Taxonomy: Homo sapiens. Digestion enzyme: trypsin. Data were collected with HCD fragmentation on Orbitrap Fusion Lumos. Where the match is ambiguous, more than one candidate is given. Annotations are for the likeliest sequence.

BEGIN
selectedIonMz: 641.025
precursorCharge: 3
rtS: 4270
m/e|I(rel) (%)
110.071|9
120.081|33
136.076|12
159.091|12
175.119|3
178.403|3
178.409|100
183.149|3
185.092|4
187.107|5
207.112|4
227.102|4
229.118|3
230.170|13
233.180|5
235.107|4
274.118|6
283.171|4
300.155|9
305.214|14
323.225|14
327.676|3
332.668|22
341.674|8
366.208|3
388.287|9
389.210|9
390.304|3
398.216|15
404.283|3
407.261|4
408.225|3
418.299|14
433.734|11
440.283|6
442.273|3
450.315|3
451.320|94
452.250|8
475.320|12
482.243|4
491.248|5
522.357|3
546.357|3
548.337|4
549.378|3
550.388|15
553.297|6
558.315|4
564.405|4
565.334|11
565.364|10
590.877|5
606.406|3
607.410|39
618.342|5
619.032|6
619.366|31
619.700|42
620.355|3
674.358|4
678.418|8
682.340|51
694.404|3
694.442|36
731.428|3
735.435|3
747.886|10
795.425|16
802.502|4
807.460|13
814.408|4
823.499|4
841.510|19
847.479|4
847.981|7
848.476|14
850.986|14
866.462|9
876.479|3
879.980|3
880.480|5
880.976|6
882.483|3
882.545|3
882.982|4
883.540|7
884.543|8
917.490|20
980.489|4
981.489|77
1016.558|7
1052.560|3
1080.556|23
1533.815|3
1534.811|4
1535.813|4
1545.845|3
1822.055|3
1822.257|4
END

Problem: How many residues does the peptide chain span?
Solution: Residues: 12.

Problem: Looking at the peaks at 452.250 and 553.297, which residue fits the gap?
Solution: A residue mass of 101.048, that of threonine (T), matches the observed gap of 101.047.

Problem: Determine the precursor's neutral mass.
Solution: Evaluating 3 × (m/z − 1.00728) gives 1920.053 Da.

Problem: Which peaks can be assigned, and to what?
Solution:
451.320 → y1 +K[TMTpro]
550.388 → y2 +V
607.410 → y3 +G
694.442 → y4 +S
841.510 → y5 +F
452.250 → b1 +[TMTpro]-M[Oxidation]
553.297 → b2 +T
682.340 → b3 +E
795.425 → b4 +L
866.462 → b5 +A
981.489 → b6 +D
1080.556 → b7 +V
823.499 → y5-H2O
618.342 → b3-CH4SO
731.428 → b4-CH4SO
917.490 → b6-CH4SO
1016.558 → b7-CH4SO
1052.560 → a7
300.155 → LAD internal
120.081 → F immonium
305.214 → tag ion

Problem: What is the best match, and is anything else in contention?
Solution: [TMTpro]-M[Oxidation]TELADVFSGVK[TMTpro]
Match probability: 99%
Other contenders: none

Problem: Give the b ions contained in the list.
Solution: b1, b2, b3, b4, b5, b6 and b7.

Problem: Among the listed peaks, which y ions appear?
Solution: y1, y2, y3, y4 and y5.

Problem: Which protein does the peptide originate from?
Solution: WASH complex subunit 5 (WASHC5, Q12768), residues 450 to 461.

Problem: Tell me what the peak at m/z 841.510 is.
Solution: Peak m/z 841.510 -> y5: the last 5 residues (FSGVK), charge 1+.